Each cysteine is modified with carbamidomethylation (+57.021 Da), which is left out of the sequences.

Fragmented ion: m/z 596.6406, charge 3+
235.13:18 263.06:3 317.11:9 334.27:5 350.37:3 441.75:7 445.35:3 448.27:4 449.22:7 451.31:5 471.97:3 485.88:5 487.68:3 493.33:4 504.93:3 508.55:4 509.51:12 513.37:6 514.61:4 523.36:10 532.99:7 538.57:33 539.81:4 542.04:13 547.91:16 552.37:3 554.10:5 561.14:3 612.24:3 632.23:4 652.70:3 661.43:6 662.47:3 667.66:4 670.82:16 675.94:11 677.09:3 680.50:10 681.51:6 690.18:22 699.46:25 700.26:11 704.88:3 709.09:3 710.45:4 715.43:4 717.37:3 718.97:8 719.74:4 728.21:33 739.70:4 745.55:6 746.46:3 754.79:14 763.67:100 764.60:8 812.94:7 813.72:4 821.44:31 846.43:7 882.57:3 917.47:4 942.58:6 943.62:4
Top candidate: YVKNRPLAPKGDDWE
How sure: almost certain
Modifications: none
Error: -0.1 ppm
Intensity explained: 46%
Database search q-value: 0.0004
Source protein: 3-isopropylmalate dehydratase (leu2, O14289)
Position in protein: 254-268
Species: Schizosaccharomyces pombe
Measured neutral mass: 1786.900 Da
Order taken from the database: Y1-V2, N4-L7, P9-D12
Fragment ions: a2 235.13, b2 263.06, y2 334.27, y3 449.22, y13(3+) 509.51, b14(3+) 547.91, b12(2+) 670.82, y12(2+) 699.46, b13(2+) 728.21, y13-H2O(2+) or y13-NH3(2+) 754.79, y13(2+) 763.67, y7 846.43, y8 917.47, b8 942.58, b8 13C 943.62

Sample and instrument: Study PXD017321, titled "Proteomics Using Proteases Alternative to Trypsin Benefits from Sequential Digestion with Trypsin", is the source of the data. Organism: Schizosaccharomyces pombe OY26. Recorded for this sample: strain: oy26; material: whole cell lysate; extract: in-gel digest with GluC. Proteins were digested with Glu-C. Which instrument and fragmentation? LTQ Orbitrap Elite and CID. Expect fragment mass errors of up to 0.5 m/z.